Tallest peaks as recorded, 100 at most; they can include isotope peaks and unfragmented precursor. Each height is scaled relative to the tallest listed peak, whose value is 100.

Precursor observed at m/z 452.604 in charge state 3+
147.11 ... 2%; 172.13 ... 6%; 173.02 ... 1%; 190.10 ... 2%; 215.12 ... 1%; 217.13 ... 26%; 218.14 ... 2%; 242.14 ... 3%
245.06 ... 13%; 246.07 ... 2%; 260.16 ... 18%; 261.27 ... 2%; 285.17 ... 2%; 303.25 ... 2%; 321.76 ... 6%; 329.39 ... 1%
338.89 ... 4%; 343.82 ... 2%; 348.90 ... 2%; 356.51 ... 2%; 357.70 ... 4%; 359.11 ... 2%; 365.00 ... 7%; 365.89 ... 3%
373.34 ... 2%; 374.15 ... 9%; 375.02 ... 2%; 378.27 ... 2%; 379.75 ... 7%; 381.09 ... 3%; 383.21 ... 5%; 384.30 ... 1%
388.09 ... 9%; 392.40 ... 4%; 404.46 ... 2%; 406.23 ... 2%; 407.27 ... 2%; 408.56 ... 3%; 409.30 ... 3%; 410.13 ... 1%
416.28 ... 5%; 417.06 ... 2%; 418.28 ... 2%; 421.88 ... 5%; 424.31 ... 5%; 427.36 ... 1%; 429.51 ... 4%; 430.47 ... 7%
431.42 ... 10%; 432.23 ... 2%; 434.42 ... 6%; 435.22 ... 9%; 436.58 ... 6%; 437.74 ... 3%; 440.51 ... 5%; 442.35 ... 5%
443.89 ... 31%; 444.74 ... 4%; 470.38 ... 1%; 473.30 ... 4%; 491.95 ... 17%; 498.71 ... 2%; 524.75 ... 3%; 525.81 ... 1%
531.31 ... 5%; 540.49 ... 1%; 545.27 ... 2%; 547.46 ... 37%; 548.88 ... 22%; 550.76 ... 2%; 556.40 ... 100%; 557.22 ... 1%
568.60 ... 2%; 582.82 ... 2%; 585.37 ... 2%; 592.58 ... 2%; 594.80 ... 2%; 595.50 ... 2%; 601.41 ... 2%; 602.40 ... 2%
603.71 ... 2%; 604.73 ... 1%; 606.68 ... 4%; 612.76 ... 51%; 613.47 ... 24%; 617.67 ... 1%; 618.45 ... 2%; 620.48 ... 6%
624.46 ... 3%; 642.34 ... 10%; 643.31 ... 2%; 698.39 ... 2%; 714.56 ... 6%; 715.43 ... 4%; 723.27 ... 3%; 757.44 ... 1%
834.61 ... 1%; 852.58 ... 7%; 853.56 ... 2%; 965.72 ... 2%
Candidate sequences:
  MLEVKLPGLDLK - 99%
Theoretical neutral mass: 1354.7894 Da
Bond coverage: 7 of 11
Precursor neutral mass: 1354.790 Da
Order not fixed by the main ion series: K5-L6, P7-G8, L9-D10, L11-K12
Marked peaks: a2 217.13 | y2-H2O 242.14 | b2 245.06 | y2 260.16 | y6++ 321.76 | b6++ 357.70 | b3 374.15 | b3 isotope 375.02 | b8++ 435.22 | y8++ 442.35 | b4 473.30 | y9++ 491.95 | y10-H2O++ 547.46 | b10++ 548.88 | y10++ 556.40 | y11++ 612.76 | y6 642.34 | y6 isotope 643.31

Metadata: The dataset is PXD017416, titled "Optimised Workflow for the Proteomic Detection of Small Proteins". Biological source: Bacillus subtilis subsp. subtilis str. 168. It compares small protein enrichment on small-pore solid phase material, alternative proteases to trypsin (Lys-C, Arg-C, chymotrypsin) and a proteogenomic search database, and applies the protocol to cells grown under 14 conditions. Experimental condition: strain: 168 trp+; material: cells; extract: Lys-C digest; method: LTQ Orbitrap Elite, CID. The protease here was trypsin. Fragmented using CID. Fragment masses are of low resolution, good to about 0.5 m/z.